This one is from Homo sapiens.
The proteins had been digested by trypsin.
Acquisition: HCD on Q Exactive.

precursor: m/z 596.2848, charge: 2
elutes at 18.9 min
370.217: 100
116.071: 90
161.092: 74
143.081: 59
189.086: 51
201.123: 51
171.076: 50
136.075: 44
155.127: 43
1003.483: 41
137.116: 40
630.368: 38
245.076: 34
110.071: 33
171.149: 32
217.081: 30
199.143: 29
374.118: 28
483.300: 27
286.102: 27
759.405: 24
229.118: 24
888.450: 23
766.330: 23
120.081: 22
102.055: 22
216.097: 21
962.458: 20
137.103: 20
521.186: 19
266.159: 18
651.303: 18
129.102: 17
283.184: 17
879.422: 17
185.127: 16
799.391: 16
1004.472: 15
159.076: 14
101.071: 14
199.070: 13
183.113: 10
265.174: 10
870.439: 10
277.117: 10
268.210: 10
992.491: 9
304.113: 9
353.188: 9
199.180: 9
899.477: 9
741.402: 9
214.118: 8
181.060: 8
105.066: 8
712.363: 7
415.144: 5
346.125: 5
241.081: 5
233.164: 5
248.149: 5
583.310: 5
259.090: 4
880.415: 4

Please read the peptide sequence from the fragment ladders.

At charge 2+, a precursor m/z of 596.2848 gives a neutral mass of 1190.555 Da.

y series, C-terminal residue first, counted from water plus a proton (19.018):
y1 155.127: +136.109 = K(+8.01)
y2 283.184: +128.057 = Q
y3 370.217: +87.033 = S
y4 483.300: +113.083 = L/I
y5 630.368: +147.068 = F
y6 759.405: +129.037 = E
y7 888.450: +129.045 = E
y8 1003.483: +115.033 = D
Gap from the last y ion to MH+: 188.08 = perhaps G + M, or S + T (order unknown)

b series read N-terminus first; origin at a proton (1.007):
b2 189.086: +188.079 = perhaps G + M, or S + T (order unknown)
b3 304.113: +115.027 = D

Reading, N- to C-terminus: (188.079 Da)DEEFLSQK(+8.01) (unresolved stretches are given as masses). L = Leu or Ile.

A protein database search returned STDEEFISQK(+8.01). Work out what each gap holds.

Gap 188.079 -> ST (188.080)
The whole peptide comes to 1190.555 Da, against 1190.555 measured.

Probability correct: 99%
Annotation: 101.07 is immonium Q; 102.06 is immonium E; 120.08 is immonium F; 137.12 is y1-H2O; 155.13 is y1; 161.09 is a2; 171.08 is b2-H2O; 183.11 is internal IS-H2O; 189.09 is b2; 199.07 is internal TD-H2O; 201.12 is internal IS; 216.10 is internal SQ; 217.08 is internal TD; 241.08 is internal EE-H2O; 245.08 is internal DE; 259.09 is internal EE; 265.17 is y2-H2O; 266.16 is y2-NH3; 277.12 is internal EF; 283.18 is y2; 286.10 is b3-H2O; 304.11 is b3; 346.13 is internal TDE; 353.19 is y3-NH3; 370.22 is y3; 374.12 is internal DEE; 415.14 is b4-H2O; 483.30 is y4; 521.19 is internal DEEF; 630.37 is y5; 741.40 is y6-H2O; 759.41 is y6; 870.44 is y7-H2O; 888.45 is y7; 1003.48 is y8